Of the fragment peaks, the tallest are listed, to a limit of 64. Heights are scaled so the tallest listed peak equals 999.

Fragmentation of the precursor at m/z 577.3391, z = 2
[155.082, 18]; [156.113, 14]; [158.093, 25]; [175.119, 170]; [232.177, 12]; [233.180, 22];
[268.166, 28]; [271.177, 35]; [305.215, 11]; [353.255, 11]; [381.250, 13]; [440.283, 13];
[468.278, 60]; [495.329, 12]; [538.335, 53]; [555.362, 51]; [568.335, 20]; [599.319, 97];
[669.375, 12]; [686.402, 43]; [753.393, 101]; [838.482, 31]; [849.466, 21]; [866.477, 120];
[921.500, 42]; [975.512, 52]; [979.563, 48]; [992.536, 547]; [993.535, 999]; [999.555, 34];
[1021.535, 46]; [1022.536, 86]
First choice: [+304.2071]-YMPGLLR 0.99
Modified residues: a TMTpro tag on the N-terminus | Theoretical neutral mass: 1152.6650 Da | Precursor mass error: -1.2 ppm | Share of listed intensity explained: 33% | Bonds covered: 5 of 6 | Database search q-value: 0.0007 | Measured neutral mass: 1152.664 Da | Stretches of unproven order: P3-G4
Annotated peaks: 158.093 is y1-NH3; 175.119 is y1; 268.166 is internal PGL; 271.177 is y2-NH3; 305.215 is tag ion; 381.250 is internal PGLL; 440.283 is a1; 468.278 is b1; 538.335 is y5-NH3; 555.362 is y5; 568.335 is precursor-H2O++; 599.319 is b2; 669.375 is y6-NH3; 686.402 is y6; 753.393 is b4; 838.482 is a5; 866.477 is b5; 979.563 is b6

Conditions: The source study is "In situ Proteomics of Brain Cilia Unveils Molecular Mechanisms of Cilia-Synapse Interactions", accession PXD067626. The sample was taken from Mus musculus. Conditions of this sample: extract: streptavidin-enriched biotinylated proteins; fraction: fraction 10. Peptides were produced with trypsin as the protease. Fragmentation mode: HCD.